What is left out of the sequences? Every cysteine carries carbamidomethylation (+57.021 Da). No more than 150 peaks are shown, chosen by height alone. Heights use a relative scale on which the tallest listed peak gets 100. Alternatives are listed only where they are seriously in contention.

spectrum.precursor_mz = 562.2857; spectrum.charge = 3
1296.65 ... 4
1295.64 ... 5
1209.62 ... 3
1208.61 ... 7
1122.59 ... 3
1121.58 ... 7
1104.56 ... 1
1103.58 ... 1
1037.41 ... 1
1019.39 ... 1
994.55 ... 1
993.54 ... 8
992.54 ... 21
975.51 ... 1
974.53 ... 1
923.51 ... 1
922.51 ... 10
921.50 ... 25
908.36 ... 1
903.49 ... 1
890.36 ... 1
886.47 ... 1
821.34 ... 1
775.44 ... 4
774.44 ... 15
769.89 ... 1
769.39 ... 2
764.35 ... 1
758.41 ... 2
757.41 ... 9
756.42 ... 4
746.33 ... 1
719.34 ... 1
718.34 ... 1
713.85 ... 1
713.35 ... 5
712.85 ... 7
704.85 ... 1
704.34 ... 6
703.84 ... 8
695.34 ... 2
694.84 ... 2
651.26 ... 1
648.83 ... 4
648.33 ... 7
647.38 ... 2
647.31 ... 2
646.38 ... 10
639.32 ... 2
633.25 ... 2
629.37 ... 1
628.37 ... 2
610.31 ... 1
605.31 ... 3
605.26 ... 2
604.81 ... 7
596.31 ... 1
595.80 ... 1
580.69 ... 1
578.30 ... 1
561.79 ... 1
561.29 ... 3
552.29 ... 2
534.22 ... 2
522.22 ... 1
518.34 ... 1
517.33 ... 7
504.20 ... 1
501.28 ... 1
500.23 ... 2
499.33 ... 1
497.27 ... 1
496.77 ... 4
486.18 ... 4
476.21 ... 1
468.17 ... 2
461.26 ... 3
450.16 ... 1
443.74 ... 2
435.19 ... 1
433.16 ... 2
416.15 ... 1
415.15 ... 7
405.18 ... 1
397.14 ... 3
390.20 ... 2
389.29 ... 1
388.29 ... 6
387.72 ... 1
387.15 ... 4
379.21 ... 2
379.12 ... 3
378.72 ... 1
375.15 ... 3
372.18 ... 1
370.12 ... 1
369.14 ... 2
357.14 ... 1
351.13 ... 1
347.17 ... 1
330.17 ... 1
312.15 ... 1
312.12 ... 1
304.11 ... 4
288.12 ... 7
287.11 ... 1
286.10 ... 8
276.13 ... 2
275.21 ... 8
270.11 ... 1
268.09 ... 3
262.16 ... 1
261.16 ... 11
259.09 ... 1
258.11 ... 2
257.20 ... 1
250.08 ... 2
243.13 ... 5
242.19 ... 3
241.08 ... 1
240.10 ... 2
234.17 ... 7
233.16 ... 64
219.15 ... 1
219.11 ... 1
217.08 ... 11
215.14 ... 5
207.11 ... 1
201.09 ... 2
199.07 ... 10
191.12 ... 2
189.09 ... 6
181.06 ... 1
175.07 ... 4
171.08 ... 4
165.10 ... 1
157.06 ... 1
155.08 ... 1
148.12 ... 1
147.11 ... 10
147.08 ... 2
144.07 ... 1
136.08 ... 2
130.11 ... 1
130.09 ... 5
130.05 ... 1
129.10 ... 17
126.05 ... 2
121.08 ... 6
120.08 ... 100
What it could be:
* FIESSEAFQEELKK	very strong, 99%
Elemental formula: C76H117N17O26
Backbone bonds with an ion: 13 of 13
From protein: SWI/SNF-related matrix-associated actin-dependent regulator of chromatin subfamily E member 1-like isoform X1 (LOC113500358, A0A7E5W8B8)
Organism: Trichoplusia ni
Measured neutral mass: 1683.835 Da
Fragment ions: immonium F at 120.08, immonium F 13C at 121.08, y1-H2O at 129.10, y1-NH3 at 130.09, y1-H2O 13C at 130.11, int. SS-CO at 147.08, y1 at 147.11, y1 13C at 148.12, int. SS-H2O at 157.06, int. SS at 175.07, int. ES-CO at 189.09, int. AF-CO at 191.12, int. ES-H2O at 199.07, int. EA at 201.09, int. IE-CO at 215.14, int. ES at 217.08, int. AF at 219.11, a2 at 233.16, a2 13C at 234.17, int. QE-H2O at 240.10, int. EE-H2O at 241.08, int. LK at 242.19, int. IE at 243.13, y2-H2O at 257.20, int. QE at 258.11, int. EE at 259.09, b2 at 261.16, b2 13C at 262.16, int. SEA-H2O at 270.11, y2 at 275.21, int. FQ at 276.13, int. ESS-H2O at 286.10, int. ESS-H2O 13C at 287.11, int. SEA at 288.12, int. ESS at 304.11, int. IES-H2O at 312.15, int. IES at 330.17, int. AFQ at 347.17, int. QEE-H2O at 369.14, int. EEL at 372.18, int. SSEA at 375.15, y6-H2O(2+) at 378.72, y6-NH3(2+) at 379.21, int. QEE at 387.15, y6(2+) at 387.72, y3 at 388.29, y3 13C at 389.29, b3 at 390.20, int. FQE at 405.18, int. ESSE at 433.16, int. SEAF at 435.19, y7(2+) at 461.26, y8(2+) at 496.77, y8(2+) 13C at 497.27, y4-H2O at 499.33, int. QEEL at 500.23, y4 at 517.33, y4 13C at 518.34, int. FQEE at 534.22, y9-H2O(2+) at 552.29, y10-H2O(2+) at 595.80, y10-H2O(2+) 13C at 596.31, y10(2+) at 604.81, y10(2+) 13C at 605.31, y5-H2O at 628.37, y11-H2O(2+) at 639.32, y5 at 646.38, y5 13C at 647.38, y11(2+) at 648.33, y11(2+) 13C at 648.83, y12-H2O(2+) at 703.84, y12-H2O(2+) 13C at 704.34, y12-H2O(2+) 13C2 at 704.85, y12(2+) at 712.85, y12(2+) 13C at 713.35, y12(2+) 13C2 at 713.85, b7-H2O at 746.33, y6-H2O at 756.42, y6-NH3 at 757.41, y6-NH3 13C at 758.41, b7 at 764.35, y13(2+) at 769.39, y13(2+) 13C at 769.89, y6 at 774.44, y6 13C at 775.44, y7-H2O at 903.49, y7 at 921.50, y7 13C at 922.51, y7 13C2 at 923.51, y8-H2O at 974.53, y8-NH3 at 975.51, y8 at 992.54, y8 13C at 993.54, y8 13C2 at 994.55, y9-H2O at 1103.58, y9-NH3 at 1104.56, y9 at 1121.58, y9 13C at 1122.59, y10 at 1208.61, y10 13C at 1209.62, y11 at 1295.64, y11 13C at 1296.65

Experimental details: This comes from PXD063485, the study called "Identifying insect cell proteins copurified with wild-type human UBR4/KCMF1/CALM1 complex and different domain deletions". The origin of the sample is Trichoplusia ni. Sample conditions: strain: High Five cells; material: purified recombinant human UBR4/KCMF1/CALM1 complex with copurified insect proteins; extract: HisTrap affinity and size-exclusion purification. The enzyme used for digestion was trypsin. Instrument = Orbitrap Exploris 480; fragmentation = HCD.